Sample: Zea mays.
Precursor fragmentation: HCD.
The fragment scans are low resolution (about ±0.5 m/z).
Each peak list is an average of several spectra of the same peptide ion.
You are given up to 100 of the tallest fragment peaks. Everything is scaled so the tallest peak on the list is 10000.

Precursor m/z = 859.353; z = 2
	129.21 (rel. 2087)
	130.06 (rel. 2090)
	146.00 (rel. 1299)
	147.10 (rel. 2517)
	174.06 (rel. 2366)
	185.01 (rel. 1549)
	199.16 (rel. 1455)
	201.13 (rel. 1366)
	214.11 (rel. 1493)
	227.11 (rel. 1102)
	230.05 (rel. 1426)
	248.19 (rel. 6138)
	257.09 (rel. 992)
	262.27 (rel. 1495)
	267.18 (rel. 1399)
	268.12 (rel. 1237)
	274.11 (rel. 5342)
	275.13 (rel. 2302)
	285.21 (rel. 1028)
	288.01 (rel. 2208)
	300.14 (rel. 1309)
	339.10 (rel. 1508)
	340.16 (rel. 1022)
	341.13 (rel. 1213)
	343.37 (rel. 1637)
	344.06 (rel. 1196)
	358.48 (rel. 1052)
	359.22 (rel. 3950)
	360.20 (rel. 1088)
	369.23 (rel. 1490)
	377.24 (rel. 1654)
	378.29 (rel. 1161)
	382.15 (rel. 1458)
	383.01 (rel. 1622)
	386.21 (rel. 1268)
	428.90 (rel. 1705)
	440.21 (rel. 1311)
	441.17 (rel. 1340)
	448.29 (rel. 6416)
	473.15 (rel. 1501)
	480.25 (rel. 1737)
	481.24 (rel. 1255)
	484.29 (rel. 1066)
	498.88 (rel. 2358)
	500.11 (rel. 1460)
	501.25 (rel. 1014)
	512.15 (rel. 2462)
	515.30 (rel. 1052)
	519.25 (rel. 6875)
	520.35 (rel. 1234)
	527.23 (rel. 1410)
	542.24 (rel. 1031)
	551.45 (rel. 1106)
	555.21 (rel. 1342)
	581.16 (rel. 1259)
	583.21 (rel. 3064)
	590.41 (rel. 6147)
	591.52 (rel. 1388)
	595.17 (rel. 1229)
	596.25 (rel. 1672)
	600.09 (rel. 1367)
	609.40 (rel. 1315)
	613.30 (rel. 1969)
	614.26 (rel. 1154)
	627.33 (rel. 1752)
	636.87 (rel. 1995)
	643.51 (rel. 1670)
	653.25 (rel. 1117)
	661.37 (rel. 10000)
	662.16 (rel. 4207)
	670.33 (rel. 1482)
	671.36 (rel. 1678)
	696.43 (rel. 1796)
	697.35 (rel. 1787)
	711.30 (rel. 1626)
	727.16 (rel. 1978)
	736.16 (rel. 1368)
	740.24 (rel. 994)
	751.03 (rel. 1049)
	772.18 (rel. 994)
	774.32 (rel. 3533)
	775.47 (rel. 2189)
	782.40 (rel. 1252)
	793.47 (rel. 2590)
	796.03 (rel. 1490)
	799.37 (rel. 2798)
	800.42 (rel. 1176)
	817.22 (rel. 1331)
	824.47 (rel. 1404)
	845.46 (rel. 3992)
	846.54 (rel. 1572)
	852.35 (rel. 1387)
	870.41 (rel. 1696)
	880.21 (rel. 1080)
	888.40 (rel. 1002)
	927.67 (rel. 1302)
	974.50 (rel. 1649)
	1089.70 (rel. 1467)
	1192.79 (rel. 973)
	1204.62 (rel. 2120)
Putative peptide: MNTS[Phospho]DDEAIAAAAETK, more likely than not, 65% / MNT[Phospho]SDDEAIAAAAETK, less likely, 30%
The fragments leave the site open.
Fragment matches under the best match:
130.06,y1-NH3
147.10,y1
248.19,y2
359.22,y3-H2O
377.24,y3
448.29,y4
519.25,y5
520.35,y5 13C
590.41,y6
591.52,y6 13C
661.37,y7
727.16,b6-NH3
774.32,y8
775.47,y8 13C
845.46,y9
846.54,y9 13C
974.50,y10
1089.70,y11
1204.62,y12